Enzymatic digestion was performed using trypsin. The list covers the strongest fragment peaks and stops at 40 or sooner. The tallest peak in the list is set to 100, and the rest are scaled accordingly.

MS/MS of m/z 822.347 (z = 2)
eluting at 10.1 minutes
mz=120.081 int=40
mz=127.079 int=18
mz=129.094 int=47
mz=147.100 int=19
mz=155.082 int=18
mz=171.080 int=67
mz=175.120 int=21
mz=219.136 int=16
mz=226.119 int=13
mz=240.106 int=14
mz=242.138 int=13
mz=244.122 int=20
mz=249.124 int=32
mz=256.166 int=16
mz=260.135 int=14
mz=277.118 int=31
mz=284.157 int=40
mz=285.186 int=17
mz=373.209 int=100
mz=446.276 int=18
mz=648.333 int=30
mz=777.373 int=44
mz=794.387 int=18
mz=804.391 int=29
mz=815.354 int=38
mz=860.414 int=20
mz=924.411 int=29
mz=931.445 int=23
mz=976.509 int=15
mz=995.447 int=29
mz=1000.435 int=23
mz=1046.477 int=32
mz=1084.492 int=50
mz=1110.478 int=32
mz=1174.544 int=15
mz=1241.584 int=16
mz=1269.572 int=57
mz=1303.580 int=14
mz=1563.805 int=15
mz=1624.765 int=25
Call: FEEQDAM[Oxidation]ESDSALR, probability 99%
PTMs: oxidation on M7; Molecular formula: C66H102N18O29S; Theoretical neutral mass: 1642.6781 Da; Share of listed intensity explained: 36%; Bond coverage: 8 of 13; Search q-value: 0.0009; Order taken from the database: F1-E2, E3-Q4, S9-D10, S11-L13
Identified fragments: 120.08 [imm F] | 175.12 [y1] | 249.12 [a2] | 277.12 [b2] | 446.28 [y4] | 648.33 [y6] | 777.37 [y7] | 860.41 [y8-CH4SO] | 924.41 [y8] | 931.45 [y9-CH4SO] | 995.45 [y9] | 1046.48 [y10-CH4SO] | 1110.48 [y10] | 1174.54 [y11-CH4SO] | 1303.58 [y12-CH4SO]